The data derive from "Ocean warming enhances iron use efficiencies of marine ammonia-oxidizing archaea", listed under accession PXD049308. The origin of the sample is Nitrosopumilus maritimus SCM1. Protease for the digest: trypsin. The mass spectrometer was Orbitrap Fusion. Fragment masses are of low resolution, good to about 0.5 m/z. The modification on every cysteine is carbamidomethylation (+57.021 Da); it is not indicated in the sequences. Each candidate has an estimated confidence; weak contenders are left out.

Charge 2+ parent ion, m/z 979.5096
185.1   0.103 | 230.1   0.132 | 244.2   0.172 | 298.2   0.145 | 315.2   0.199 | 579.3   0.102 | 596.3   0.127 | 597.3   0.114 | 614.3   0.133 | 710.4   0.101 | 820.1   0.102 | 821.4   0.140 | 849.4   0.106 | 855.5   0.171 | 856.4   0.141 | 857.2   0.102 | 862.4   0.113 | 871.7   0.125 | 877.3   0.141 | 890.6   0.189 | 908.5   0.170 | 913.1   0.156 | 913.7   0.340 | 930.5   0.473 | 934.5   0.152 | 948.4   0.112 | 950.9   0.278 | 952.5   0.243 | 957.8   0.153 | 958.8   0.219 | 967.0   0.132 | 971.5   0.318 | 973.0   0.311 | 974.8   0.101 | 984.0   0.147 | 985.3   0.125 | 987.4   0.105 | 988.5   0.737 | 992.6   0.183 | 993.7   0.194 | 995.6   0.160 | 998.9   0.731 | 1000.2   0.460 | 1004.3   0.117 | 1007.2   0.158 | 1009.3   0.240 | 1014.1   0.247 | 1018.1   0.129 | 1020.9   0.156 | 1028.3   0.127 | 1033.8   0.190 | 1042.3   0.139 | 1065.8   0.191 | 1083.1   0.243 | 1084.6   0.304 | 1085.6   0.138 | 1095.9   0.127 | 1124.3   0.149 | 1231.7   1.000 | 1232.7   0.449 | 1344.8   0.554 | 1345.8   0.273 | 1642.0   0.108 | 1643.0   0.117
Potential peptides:
  DNSPSIIFIDEIDAIAPK [very strong]
Molecular formula: C88H140N20O30 | Calculated monoisotopic mass: 1957.0044 Da | Precursor mass error: +0.1 ppm | Cleavages seen: 8 of 17 | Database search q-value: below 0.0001 | Source protein: AAA family ATPase, CDC48 subfamily (Nmar_1223, A9A5W4) | Protein's organism: Nitrosopumilus maritimus | Order taken from the database: D1-N2, P4-I6, D10-I15, P17-K18
Labelled peaks:
  244.2 y2 +PK
  315.2 y3 +A
  971.5 y9
  1084.6 y10 +I
  1231.7 y11 +F
  1344.8 y12 +I
  1642.0 y15 +PSI
  821.4 y15²⁺
  230.1 b2 +DN
  987.4 b9
  298.2 y3-NH3
  596.3 b6-H2O
  614.3 b6 or y6
  710.4 b7-NH3 or y7-NH3
  1232.7 y11+i
  1345.8 y12+i
  1643.0 y15+i